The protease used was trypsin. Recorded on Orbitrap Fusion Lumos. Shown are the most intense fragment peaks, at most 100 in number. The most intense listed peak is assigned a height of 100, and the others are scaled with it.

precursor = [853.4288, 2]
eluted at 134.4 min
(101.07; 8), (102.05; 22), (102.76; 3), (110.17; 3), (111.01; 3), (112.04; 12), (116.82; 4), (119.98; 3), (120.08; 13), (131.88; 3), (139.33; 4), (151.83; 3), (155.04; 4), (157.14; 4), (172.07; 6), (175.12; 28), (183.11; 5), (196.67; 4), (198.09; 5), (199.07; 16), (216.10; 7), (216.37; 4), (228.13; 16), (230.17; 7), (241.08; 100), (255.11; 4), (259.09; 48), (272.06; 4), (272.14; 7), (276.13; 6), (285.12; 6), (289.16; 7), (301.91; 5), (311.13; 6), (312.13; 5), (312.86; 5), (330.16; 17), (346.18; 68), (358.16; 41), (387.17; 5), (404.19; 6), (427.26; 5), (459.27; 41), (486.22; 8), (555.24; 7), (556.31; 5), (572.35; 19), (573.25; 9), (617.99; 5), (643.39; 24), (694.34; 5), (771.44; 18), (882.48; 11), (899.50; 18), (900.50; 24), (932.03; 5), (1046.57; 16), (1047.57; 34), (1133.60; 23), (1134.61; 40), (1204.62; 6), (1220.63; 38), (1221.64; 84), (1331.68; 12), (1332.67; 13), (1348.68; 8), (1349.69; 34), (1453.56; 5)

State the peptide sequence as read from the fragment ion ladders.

Converting the precursor at m/z 853.4288 (2+) to neutral mass gives 1704.843 Da.

y series | from C-terminus | start H2O + H+ (19.018):
y1 175.12: +156.10 = R
y2 289.16: +114.04 = N
y3 346.18: +57.02 = G
y4 459.27: +113.09 = L/I
y5 572.35: +113.08 = L/I
y6 643.39: +71.04 = A
y7 771.44: +128.05 = Q
y8 899.50: +128.06 = Q
y9 1046.57: +147.07 = F
y10 1133.60: +87.03 = S
y11 1220.63: +87.03 = S
y12 1348.68: +128.05 = Q
The whole peptide (MH+) lies 357.17 above the last y ion, matching a gap, left open

The b ladder begins at 1.007 (a proton) and is read from the N-terminus:
b2 259.09: +258.08 = tentatively E + E
b3 358.16: +99.07 = V
b4 486.22: +128.06 = Q
b5 573.25: +87.03 = S

These steps get as far as (258.08 Da)VQSSFQQALLGNR, leaving the gaps open. Read L as L or I.

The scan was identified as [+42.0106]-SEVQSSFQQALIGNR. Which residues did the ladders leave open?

258.08 Da is [+42.0106]-SE, whose residues add up to 258.085.
The whole peptide comes to 1704.843 Da, against 1704.843 measured.

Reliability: very high
Marked peaks:
m/z 241.08: b2-H2O
m/z 346.18: y3
m/z 259.09: b2
m/z 358.16: b3
m/z 459.27: y4
m/z 1220.63: y11
m/z 175.12: y1
m/z 643.39: y6
m/z 1133.60: y10
m/z 102.05: a1
m/z 572.35: y5
m/z 899.50: y8
m/z 771.44: y7
m/z 330.16: a3
m/z 228.13: internal-VQ
m/z 1046.57: y9
m/z 120.08: imm(F)
m/z 1332.67: y12-NH3 13C
m/z 1331.68: y12-NH3
m/z 882.48: y8-NH3
m/z 573.25: b5
m/z 101.07: imm(Q)
m/z 1348.68: y12
m/z 486.22: b4
m/z 289.16: y2
m/z 216.10: internal-QS
m/z 555.24: b5-H2O
m/z 272.14: y2-NH3
m/z 172.07: internal-GN
m/z 276.13: internal-FQ
m/z 404.19: internal-FQQ
m/z 198.09: internal-QS-H2O